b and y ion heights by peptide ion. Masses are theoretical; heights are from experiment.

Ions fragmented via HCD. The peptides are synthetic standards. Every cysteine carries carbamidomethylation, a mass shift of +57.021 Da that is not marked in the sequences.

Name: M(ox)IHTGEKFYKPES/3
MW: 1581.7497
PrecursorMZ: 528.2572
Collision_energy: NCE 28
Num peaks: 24
106.050 9 y1
235.092 6 y2
261.127 10 b2
332.145 80 y3
385.690 15 y6(2+)
398.186 19 b3
407.200 6 b7(2+)
449.737 13 y7(2+)
460.240 28 y4
480.734 23 b8(2+)
499.233 18 b4
542.769 7 y9(2+)
556.255 6 b5
562.266 5 b9(2+)
593.293 44 y10(2+)
623.304 60 y5
626.313 5 b10(2+)
661.822 100 y11(2+)
674.840 42 b11(2+)
685.297 45 b6
718.364 19 y12(2+)
739.361 11 b12(2+)
770.372 46 y6
813.392 21 b7

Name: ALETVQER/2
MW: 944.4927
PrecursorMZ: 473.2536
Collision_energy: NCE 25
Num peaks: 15
175.119 4 y1
185.128 53 b2
266.148 3 y4(2+)
304.162 8 y2
314.171 8 b3
316.672 1 y5(2+)
381.193 4 y6(2+)
415.219 4 b4
432.220 24 y3
437.735 5 y7(2+)
514.287 1 b5
531.289 17 y4
632.336 57 y5
761.379 100 y6
874.463 2 y7

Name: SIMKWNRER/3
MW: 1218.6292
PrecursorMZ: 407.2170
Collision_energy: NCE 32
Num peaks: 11
175.119 35 y1
201.123 11 b2
287.656 2 y4(2+)
304.162 2 y2
380.694 10 b6(2+)
380.696 10 y5(2+)
444.744 30 y6(2+)
510.264 100 y7(2+)
566.806 6 y8(2+)
760.381 4 b6
760.385 4 y5

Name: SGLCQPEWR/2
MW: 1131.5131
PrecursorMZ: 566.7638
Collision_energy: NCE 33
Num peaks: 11
145.061 6 b2
175.119 36 y1
258.145 18 b3
294.150 6 y4(2+)
361.198 25 y2
418.175 8 b4
438.195 10 y6(2+)
490.241 4 y3
587.294 100 y4
715.352 33 y5
875.383 39 y6

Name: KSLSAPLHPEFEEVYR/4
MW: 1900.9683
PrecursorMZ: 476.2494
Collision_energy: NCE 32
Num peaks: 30
169.595 1 y2(2+)
175.119 36 y1
216.134 5 b2
219.129 6 y3(2+)
329.218 4 b3
338.182 100 y2
403.221 1 b11(3+)
416.250 9 b4
417.745 13 b8(2+)
437.251 66 y3
466.272 2 b9(2+)
487.287 11 b5
530.793 47 b10(2+)
534.753 1 y8(2+)
566.293 47 y4
584.340 1 b6
603.283 2 y9(2+)
604.327 28 b11(2+)
668.848 21 b12(2+)
695.336 6 y5
697.424 8 b7
708.351 3 y11(2+)
733.370 10 b13(2+)
743.870 1 y12(2+)
834.483 26 b8
842.404 2 y6
971.447 1 y7
1060.579 1 b10
1068.500 7 y8
1207.647 1 b11